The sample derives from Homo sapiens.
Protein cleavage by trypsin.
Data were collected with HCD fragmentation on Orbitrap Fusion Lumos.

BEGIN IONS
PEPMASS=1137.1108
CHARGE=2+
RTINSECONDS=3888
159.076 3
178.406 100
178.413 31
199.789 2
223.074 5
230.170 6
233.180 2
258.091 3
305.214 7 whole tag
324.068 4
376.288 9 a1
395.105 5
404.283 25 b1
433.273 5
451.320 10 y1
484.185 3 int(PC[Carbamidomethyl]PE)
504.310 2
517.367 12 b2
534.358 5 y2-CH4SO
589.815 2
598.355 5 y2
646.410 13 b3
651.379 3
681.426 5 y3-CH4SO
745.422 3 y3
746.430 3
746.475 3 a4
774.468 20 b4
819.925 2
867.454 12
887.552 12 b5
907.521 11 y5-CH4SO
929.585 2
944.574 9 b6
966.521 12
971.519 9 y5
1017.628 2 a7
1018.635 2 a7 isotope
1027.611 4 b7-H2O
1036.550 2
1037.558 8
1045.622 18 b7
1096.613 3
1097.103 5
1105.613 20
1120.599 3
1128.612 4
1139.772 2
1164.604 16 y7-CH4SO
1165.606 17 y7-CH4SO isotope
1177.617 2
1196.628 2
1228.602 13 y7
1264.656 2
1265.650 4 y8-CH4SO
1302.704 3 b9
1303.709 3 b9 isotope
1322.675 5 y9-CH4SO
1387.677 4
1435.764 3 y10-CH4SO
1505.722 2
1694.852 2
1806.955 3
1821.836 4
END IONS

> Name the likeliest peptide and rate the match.
1. [TMTpro]-VIEQLGTPC[Carbamidomethyl]PEFM[Oxidation]K[TMTpro]: 99%

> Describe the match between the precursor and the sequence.
The calculated m/z is 1137.1119, so the error is -1.0 ppm.

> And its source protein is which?
Mitogen-activated protein kinase 8 (MAPK8, P45983), residues 237 to 250 (other genes whose proteins hold it: 1).

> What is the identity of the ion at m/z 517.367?
m/z 517.367 is identified as b2, representing the first 2 residues (VI), charge 1+.

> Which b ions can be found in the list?
b1, b2, b3, b4, b5, b6, b7 and b9.